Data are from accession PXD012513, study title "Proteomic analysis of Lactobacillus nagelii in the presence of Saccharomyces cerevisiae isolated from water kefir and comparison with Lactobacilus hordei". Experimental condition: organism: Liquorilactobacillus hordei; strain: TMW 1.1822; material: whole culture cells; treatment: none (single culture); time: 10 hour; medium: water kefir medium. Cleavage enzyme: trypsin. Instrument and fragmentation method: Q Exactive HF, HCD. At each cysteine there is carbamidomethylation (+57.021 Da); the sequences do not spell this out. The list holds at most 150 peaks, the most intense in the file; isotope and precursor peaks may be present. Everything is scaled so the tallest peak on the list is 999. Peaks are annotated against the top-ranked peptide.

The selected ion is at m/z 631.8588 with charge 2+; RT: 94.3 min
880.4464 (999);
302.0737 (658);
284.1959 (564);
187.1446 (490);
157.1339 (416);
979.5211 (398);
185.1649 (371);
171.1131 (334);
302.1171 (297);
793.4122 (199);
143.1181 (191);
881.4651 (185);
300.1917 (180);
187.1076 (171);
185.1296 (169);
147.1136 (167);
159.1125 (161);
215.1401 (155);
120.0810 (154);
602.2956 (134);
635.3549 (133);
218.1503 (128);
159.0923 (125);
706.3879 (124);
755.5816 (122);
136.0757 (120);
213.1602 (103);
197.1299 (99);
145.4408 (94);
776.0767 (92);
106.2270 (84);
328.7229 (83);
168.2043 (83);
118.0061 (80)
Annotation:
y5 635.3549
y6 +A 706.3879
y7 +S 793.4122
y8 +S 880.4464
y9 +V 979.5211
b2 +GI 171.1131
b3 +L 284.1959
a2 143.1181
internal LVS 300.1917
imm. F 120.0810
Peptide candidates:
#1 GILVSSAFELAR (prob. 99%)
Modifications: none; Elemental formula: C57H95N15O17; Precursor mass error: +0.0 ppm; Share of listed intensity explained: 42%; Cleavages seen: 6 of 11; Source protein: Adapter protein MecA (mecA, A0A3Q8CJY5); Measured neutral mass: 1261.703 Da